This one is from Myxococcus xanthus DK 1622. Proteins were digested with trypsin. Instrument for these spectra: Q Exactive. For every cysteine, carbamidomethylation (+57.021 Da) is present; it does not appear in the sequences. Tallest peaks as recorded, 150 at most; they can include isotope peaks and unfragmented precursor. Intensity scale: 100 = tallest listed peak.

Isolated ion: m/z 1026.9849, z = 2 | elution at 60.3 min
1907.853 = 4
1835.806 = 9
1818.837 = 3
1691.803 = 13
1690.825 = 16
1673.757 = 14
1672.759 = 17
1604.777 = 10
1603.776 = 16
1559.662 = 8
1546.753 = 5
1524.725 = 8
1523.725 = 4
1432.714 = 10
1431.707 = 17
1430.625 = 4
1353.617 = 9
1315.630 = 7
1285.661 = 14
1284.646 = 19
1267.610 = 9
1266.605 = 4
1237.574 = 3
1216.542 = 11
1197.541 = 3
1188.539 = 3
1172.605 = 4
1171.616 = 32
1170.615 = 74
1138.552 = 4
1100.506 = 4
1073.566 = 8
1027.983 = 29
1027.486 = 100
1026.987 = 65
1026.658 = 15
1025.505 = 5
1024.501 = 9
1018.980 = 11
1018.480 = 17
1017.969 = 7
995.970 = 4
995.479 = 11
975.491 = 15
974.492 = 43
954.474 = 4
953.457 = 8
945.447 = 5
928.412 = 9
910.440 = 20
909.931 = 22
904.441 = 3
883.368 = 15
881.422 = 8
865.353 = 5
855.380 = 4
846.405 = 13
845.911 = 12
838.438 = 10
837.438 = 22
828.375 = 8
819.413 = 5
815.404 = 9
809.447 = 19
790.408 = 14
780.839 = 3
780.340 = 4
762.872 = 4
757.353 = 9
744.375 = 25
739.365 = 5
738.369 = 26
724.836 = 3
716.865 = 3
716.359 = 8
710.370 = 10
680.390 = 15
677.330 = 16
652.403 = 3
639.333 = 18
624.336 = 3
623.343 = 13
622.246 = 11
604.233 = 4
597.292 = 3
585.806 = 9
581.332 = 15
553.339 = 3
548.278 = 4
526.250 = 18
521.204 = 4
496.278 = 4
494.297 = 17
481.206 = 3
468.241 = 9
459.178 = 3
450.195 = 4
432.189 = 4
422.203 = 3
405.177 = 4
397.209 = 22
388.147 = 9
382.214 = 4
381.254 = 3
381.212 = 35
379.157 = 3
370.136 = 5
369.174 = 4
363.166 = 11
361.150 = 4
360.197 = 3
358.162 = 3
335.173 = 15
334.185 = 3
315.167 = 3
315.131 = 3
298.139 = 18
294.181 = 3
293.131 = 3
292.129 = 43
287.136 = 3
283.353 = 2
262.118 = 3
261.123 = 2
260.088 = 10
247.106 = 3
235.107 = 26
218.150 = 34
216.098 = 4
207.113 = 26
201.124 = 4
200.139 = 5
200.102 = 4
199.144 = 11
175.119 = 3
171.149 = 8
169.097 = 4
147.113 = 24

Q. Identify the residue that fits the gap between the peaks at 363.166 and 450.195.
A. Spacing 87.029 -> serine (S), residue mass 87.032.

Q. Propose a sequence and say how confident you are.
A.
  YAGASGDFNPVHVDELYAK (firm)

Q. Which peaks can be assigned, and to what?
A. 147.113 is y1; 218.150 is y2; 381.212 is y3; 494.297 is y4; 623.343 is y5; 738.369 is y6; 837.438 is y7; 974.492 is y8; 1073.566 is y9; 1170.615 is y10; 585.806 is y10++; 1284.646 is y11; 1431.707 is y12; 716.359 is y12++; 1546.753 is y13; 1603.776 is y14; 1690.825 is y15; 845.911 is y15++; 881.422 is y16++; 1818.837 is y17; 909.931 is y17++; 945.447 is y18++; 235.107 is b2; 292.129 is b3; 363.166 is b4; 450.195 is b5; 622.246 is b7; 883.368 is b9; 1216.542 is b12; 1315.630 is b13; 1430.625 is b14; 1559.662 is b15; 780.340 is b15++; 1672.759 is b16; 1835.806 is b17; 200.139 is y2-H2O; 201.124 is y2-NH3; 819.413 is y7-H2O; 1267.610 is y11-NH3; 432.189 is b5-H2O; 604.233 is b7-H2O; 865.353 is b9-H2O; 828.375 is b16-NH3++; 207.113 is a2; 335.173 is a4; 422.203 is a5; 1188.539 is a12; 1017.969 is p-H2O++; 1018.480 is p-NH3++; 1026.987 is p++; 200.102 is internal AGA; 216.098 is internal GAS; 260.088 is internal SGD; 262.118 is internal FN; 287.136 is internal AGAS; 334.185 is internal PVH; 358.162 is internal DEL; 481.206 is internal HVDE; 548.278 is internal PVHVD; 293.131 is b3 isotope; 382.214 is y3 isotope; 716.865 is y12++ isotope; 780.839 is b15++ isotope; 838.438 is y7 isotope; 846.405 is y15++ isotope; 910.440 is y17++ isotope; 975.491 is y8 isotope; 1018.980 is p-NH3++ isotope; 1027.486 is p++ isotope; 1027.983 is p++ 2nd isotope; 1171.616 is y10 isotope; 1285.661 is y11 isotope; 1432.714 is y12 isotope; 1604.777 is y14 isotope; 1673.757 is b16 isotope